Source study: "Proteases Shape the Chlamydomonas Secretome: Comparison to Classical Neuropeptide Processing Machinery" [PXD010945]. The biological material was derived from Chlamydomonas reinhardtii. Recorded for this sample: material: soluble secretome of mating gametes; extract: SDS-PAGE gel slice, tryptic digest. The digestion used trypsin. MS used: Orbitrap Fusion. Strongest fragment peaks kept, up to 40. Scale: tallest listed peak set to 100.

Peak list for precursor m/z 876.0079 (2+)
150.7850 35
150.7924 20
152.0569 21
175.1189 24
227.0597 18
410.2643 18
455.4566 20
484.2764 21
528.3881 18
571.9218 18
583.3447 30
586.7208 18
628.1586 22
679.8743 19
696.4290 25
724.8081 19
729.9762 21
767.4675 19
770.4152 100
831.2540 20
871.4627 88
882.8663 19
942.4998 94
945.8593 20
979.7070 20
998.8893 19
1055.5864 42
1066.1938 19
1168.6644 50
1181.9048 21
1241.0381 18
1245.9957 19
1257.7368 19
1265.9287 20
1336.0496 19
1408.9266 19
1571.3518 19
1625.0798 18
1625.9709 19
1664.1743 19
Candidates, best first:
* AGIELVLLATPTTPQAR, 90%
Formula: C78H135N21O24; Precursor error: +1.3 ppm; Matched intensity: 43%; Bonds covered: 7 of 16; Residues the ladder does not order: A1-L5, P11-A16
Annotated peaks: 770.4152 = y7, 942.4998 = y9, 871.4627 = y8, 1168.6644 = y11, 1055.5864 = y10, 583.3447 = b6, 696.4290 = b7, 175.1189 = y1, 484.2764 = b5